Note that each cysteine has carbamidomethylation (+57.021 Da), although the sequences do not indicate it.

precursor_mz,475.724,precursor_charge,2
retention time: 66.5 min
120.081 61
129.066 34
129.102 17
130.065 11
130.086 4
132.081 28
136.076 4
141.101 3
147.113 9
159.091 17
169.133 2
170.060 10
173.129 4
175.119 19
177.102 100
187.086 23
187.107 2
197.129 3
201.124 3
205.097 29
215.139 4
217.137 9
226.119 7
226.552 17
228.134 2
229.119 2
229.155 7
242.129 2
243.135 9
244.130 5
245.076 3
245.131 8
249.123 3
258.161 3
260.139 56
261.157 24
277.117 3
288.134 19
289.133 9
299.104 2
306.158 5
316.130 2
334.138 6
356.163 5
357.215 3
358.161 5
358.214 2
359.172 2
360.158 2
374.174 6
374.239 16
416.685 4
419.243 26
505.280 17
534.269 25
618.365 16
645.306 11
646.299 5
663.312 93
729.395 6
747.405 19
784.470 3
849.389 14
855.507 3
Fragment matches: y1 (175.119); y2 (306.158); y3 (419.243); y4 (534.269); y5 (663.312); y6 (849.389); b2 (288.134); y2-NH3 (289.133); y5-H2O (645.306); y6-NH3++ (416.685); a2 (260.139); EDL internal (358.161); DLM internal (360.158); imm. W (159.091)
Peptide matches:
1. TWEDLMR - 99%
Share of listed intensity explained: 35%
Bond coverage: 6 of 6
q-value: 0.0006
Source protein: ABC transporter substrate-binding protein (CBS1_05560, A0ABX5QRY7)
Protein positions: 164-170
Observed mass: 949.433 Da
Likely co-fragmented peptide: GFELMLNK [z=2] - y1 (147.113); b2 (205.097); y2 (261.157); b3 (334.138); y3 (374.239); y4 (505.280); y5 (618.365); y6 (747.405)

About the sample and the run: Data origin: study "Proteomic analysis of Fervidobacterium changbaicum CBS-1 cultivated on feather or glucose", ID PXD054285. The sample material stems from Fervidobacterium changbaicum. Sample details: strain: CBS-1; genome: CP026721. Proteins were proteolysed with trypsin. MS used: Orbitrap Exploris 480.